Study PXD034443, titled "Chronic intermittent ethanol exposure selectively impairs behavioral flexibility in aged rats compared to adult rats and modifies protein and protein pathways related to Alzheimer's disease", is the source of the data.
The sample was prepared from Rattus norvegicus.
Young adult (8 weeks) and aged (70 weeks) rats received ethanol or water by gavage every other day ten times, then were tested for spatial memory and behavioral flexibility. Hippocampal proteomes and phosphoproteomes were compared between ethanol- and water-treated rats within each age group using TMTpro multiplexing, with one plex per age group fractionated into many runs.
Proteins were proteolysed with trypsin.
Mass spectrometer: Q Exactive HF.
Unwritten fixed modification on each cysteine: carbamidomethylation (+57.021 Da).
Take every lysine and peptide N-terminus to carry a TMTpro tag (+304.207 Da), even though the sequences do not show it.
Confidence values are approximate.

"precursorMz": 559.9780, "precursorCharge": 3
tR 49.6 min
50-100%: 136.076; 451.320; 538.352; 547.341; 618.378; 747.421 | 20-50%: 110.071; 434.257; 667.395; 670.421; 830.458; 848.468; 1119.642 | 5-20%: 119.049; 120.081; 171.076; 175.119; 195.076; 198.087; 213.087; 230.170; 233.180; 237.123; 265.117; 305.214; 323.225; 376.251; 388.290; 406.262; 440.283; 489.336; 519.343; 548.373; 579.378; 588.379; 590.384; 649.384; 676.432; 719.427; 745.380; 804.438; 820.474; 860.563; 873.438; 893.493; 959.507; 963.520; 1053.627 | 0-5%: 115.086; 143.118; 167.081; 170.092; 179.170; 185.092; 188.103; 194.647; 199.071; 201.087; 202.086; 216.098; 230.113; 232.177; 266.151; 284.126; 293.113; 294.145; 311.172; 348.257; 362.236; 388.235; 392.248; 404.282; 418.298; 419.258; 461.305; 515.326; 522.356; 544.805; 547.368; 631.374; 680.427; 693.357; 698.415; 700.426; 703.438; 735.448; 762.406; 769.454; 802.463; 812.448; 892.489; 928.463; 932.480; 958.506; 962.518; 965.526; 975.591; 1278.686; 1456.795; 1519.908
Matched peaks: {"y1 +K": 451.32, "y2 +S": 538.35, "y3 +E": 667.40, "y4 +Y": 830.46, "b1 +E": 434.26, "b2 +L": 547.34, "b3 +A": 618.38, "b4 +E": 747.42, "b5 +T": 848.47, "y3-H2O": 649.38, "y4-H2O": 812.45, "a1": 406.26, "a2": 519.34, "a3": 590.38, "a4": 719.43, "a5": 820.47, "int(AE)": 201.09, "int(TY-CO)": 237.12, "int(TY)": 265.12, "int(YE)": 293.11, "imm Y": 136.08, "whole tag": 305.21}
Likeliest peptide: ELAETYESK - 99%
Mods: only the fixed ones; Chemical formula: C62[13C]14H122N12[15N]4O25; Calculated mass: 1676.9118 Da; Bond coverage: 8 of 8; Protein match: Dedicator of cytokinesis 5 (Dock5, A0A8I5ZK89); Location: 1323-1331; Taxon: Rattus norvegicus; Neutral mass: 1676.912 Da; Residues the ladder does not order: none